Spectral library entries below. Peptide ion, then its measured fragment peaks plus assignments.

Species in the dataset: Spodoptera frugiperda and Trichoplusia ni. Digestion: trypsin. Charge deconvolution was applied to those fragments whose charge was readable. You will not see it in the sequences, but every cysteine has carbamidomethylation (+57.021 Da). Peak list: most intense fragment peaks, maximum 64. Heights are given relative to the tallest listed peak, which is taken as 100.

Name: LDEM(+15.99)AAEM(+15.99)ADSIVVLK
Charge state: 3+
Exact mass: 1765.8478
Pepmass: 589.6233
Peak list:
moz 120.0812 I 22.6,
moz 129.1022 I 17.2 id y1-H2O,
moz 130.0864 I 6.4 id y1-NH3,
moz 136.0759 I 5.2,
moz 147.1129 I 24.1 id y1,
moz 159.0916 I 10.9,
moz 171.1495 I 56.4 id internal VV-CO,
moz 185.1655 I 5.7,
moz 191.0842 I 5.4 id internal M(+15.99)A-CO,
moz 199.1447 I 27.0 id internal VV,
moz 201.1238 I 18.6 id a2,
moz 213.0874 I 10.7,
moz 219.0798 I 6.8 id internal M(+15.99)A,
moz 229.1185 I 19.0 id b2,
moz 245.0768 I 4.9 id internal DE,
moz 259.0756 I 16.0 id internal EM(+15.99)-H2O,
moz 260.1960 I 41.8 id y2,
moz 263.1031 I 13.2,
moz 263.1394 I 30.5,
moz 277.0862 I 24.7 id internal EM(+15.99),
moz 300.1904 I 11.6 id internal SIV,
moz 313.1864 I 5.9,
moz 330.1103 I 21.7 id internal EM(+15.99)A-H2O,
moz 348.1235 I 15.0 id internal EM(+15.99)A,
moz 358.1599 I 5.1 id b3,
moz 359.2650 I 32.8 id y3,
moz 378.1678 I 16.6,
moz 392.1105 I 12.2 id internal DEM(+15.99),
moz 401.1502 I 6.2,
moz 415.2195 I 13.9 id internal DSIV,
moz 419.1611 I 11.2 id internal EM(+15.99)AA,
moz 430.1755 I 12.8,
moz 441.2858 I 5.5,
moz 458.3345 I 28.5 id y4,
moz 459.2918 I 100.0,
moz 463.1498 I 17.9 id internal DEM(+15.99)A,
moz 464.2804 I 10.9,
moz 469.2911 I 6.0,
moz 505.1979 I 6.7 id b4,
moz 534.1903 I 14.0,
moz 558.3626 I 25.9,
moz 571.4202 I 10.9 id y5,
moz 576.2288 I 21.9 id b5,
moz 582.3691 I 4.9,
moz 583.2816 I 6.6,
moz 647.2701 I 28.2 id b6,
moz 653.3639 I 11.2,
moz 658.4500 I 57.5 id y6,
moz 712.3193 I 11.2 id b7-CH4SO,
moz 744.4468 I 5.2,
moz 745.4389 I 11.9,
moz 758.3140 I 5.2,
moz 773.4768 I 60.2 id y7,
moz 774.4939 I 21.0,
moz 776.3130 I 34.4 id b7,
moz 788.4048 I 6.3,
moz 844.5140 I 84.7 id y8,
moz 923.3535 I 5.6 id b8,
moz 927.5514 I 9.9 id y9-CH4SO,
moz 928.5771 I 5.1,
moz 991.5544 I 6.6 id y9,
moz 1146.6298 I 5.5,
moz 1178.4323 I 5.8 id b11-H2O,
moz 1566.7970 I 34.3
END
How sure: near certain

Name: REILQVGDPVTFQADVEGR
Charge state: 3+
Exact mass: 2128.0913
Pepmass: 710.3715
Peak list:
moz 120.0810 I 12.8 id imm F,
moz 130.0650 I 10.9,
moz 143.1176 I 2.0,
moz 147.1131 I 3.5,
moz 159.0920 I 16.2,
moz 169.1330 I 12.3 id internal PV-CO,
moz 171.1137 I 2.2,
moz 175.1182 I 3.1 id y1,
moz 186.9543 I 1.9,
moz 187.3143 I 1.7,
moz 197.1283 I 4.5 id internal PV,
moz 221.1291 I 7.0 id internal TF-CO,
moz 230.1159 I 1.9,
moz 232.1407 I 8.8 id y2,
moz 249.1242 I 3.3 id internal TF,
moz 272.1245 I 2.2 id internal VGD,
moz 276.1309 I 2.2,
moz 280.1661 I 5.2 id internal PVT-H2O,
moz 298.1769 I 4.4 id internal PVT,
moz 300.6685 I 2.2,
moz 303.8524 I 2.1,
moz 361.1779 I 2.3 id y3,
moz 370.2269 I 2.7 id b6(2+),
moz 378.6863 I 3.1 id y7-H2O(2+),
moz 399.2378 I 5.0 id b3,
moz 400.1826 I 2.8 id internal QVGD,
moz 413.2046 I 12.2 id internal DPVT,
moz 417.0923 I 2.9,
moz 460.2559 I 13.1 id y4,
moz 494.1890 I 3.4,
moz 504.2517 I 3.7,
moz 504.7737 I 3.2 id b9(2+),
moz 512.3214 I 4.5 id b4,
moz 558.1662 I 3.0,
moz 575.1816 I 2.4,
moz 575.2789 I 11.6 id y5,
moz 595.8474 I 2.7,
moz 600.8054 I 2.9 id y11-H2O(2+),
moz 640.3795 I 25.0 id b5,
moz 646.3192 I 35.5 id y6,
moz 679.7678 I 2.5,
moz 714.2650 I 2.7,
moz 715.3857 I 5.3,
moz 739.4444 I 3.2 id b6,
moz 757.3522 I 3.0 id y7-NH3,
moz 774.3715 I 24.5 id y7,
moz 796.4738 I 8.5 id b7,
moz 829.2859 I 21.8,
moz 830.4214 I 14.0,
moz 894.4691 I 2.7 id b8-NH3,
moz 911.4939 I 100.0 id b8,
moz 921.4435 I 31.8 id y8,
moz 959.4538 I 4.0,
moz 987.3629 I 4.2,
moz 1003.5364 I 2.6,
moz 1015.3517 I 7.4,
moz 1016.4977 I 18.4,
moz 1017.4821 I 9.5,
moz 1022.4906 I 53.7 id y9,
moz 1079.6234 I 7.0 id a10,
moz 1107.6097 I 15.3 id b10,
moz 1190.6659 I 3.7 id b11-H2O,
moz 1218.6062 I 4.0 id y11,
moz 1390.7028 I 2.7
END
How sure: near certain

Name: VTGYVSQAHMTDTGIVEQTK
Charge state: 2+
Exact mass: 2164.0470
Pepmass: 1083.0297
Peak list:
moz 128.9883 I 12.7,
moz 132.2016 I 8.0,
moz 142.9487 I 11.1,
moz 187.4396 I 11.9,
moz 193.6887 I 10.8,
moz 220.9550 I 11.5,
moz 359.1919 I 15.8 id y3-NH3,
moz 393.2093 I 20.1,
moz 421.2074 I 17.3 id b4,
moz 505.2649 I 41.6 id y4,
moz 554.8915 I 13.9,
moz 568.1006 I 13.2,
moz 577.3332 I 62.4,
moz 578.3392 I 100.0,
moz 604.3331 I 21.4 id y5,
moz 786.3879 I 15.9,
moz 867.4231 I 13.5,
moz 915.4699 I 17.1 id a9,
moz 943.4574 I 16.4 id b9,
moz 1074.0410 I 17.4 id precursor-H2O(2+),
moz 1091.5653 I 21.3 id y10,
moz 1359.6371 I 46.4 id y12,
moz 1430.6750 I 17.5 id y13,
moz 1431.6989 I 20.3,
moz 1448.6349 I 22.9 id b14,
moz 1645.7847 I 27.5 id y15,
moz 1789.8407 I 16.0 id b17,
moz 1989.6127 I 26.2
END
How sure: near certain

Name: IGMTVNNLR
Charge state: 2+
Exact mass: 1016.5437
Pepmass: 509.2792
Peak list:
moz 129.0656 I 1.8,
moz 129.1018 I 2.1,
moz 136.0760 I 6.7,
moz 143.1181 I 20.8 id a2,
moz 159.1128 I 4.7,
moz 171.1129 I 12.7 id b2,
moz 173.1285 I 1.7,
moz 175.1194 I 5.8 id y1,
moz 178.2351 I 2.1,
moz 183.1491 I 2.1,
moz 187.0887 I 1.1,
moz 187.1075 I 4.7,
moz 199.1798 I 1.8,
moz 204.1338 I 1.8,
moz 205.1002 I 2.2 id internal MT-CO,
moz 227.1769 I 1.6,
moz 233.0947 I 3.2 id internal MT,
moz 240.1342 I 2.0,
moz 258.1439 I 2.0,
moz 260.1397 I 7.0,
moz 272.1063 I 3.1 id internal GMT-H2O,
moz 288.1354 I 3.7,
moz 290.1167 I 2.5 id internal GMT,
moz 300.1920 I 3.4,
moz 302.1530 I 1.8 id b3,
moz 319.1606 I 2.6,
moz 343.2097 I 2.4,
moz 365.6617 I 3.2,
moz 371.1777 I 1.0,
moz 380.1978 I 1.7,
moz 385.1905 I 2.2 id b4-H2O,
moz 391.1946 I 3.2,
moz 402.2479 I 3.2 id y3,
moz 422.6809 I 2.5,
moz 464.6934 I 1.9,
moz 473.2042 I 4.3,
moz 499.2635 I 2.5 id y4-NH3,
moz 516.2899 I 25.5 id y4,
moz 520.7433 I 1.9,
moz 521.2355 I 1.8,
moz 529.7478 I 7.5,
moz 549.2515 I 4.6,
moz 585.3111 I 4.3,
moz 593.2547 I 5.1,
moz 606.2902 I 5.0,
moz 615.3580 I 29.1 id y5,
moz 662.3312 I 1.6,
moz 679.3423 I 4.2,
moz 699.3857 I 1.7 id y6-NH3,
moz 716.4059 I 57.5 id y6,
moz 730.3139 I 3.7,
moz 732.3793 I 18.0,
moz 741.3705 I 1.6,
moz 759.3866 I 4.0,
moz 769.3516 I 3.8,
moz 829.4286 I 2.4 id y7-H2O,
moz 844.3549 I 5.7,
moz 847.4459 I 23.7 id y7,
moz 886.4567 I 10.4 id y8-H2O,
moz 887.4402 I 3.8 id y8-NH3,
moz 904.4673 I 100.0 id y8,
moz 945.4023 I 14.4,
moz 1171.5743 I 6.6,
moz 1339.6593 I 1.4
END
How sure: near certain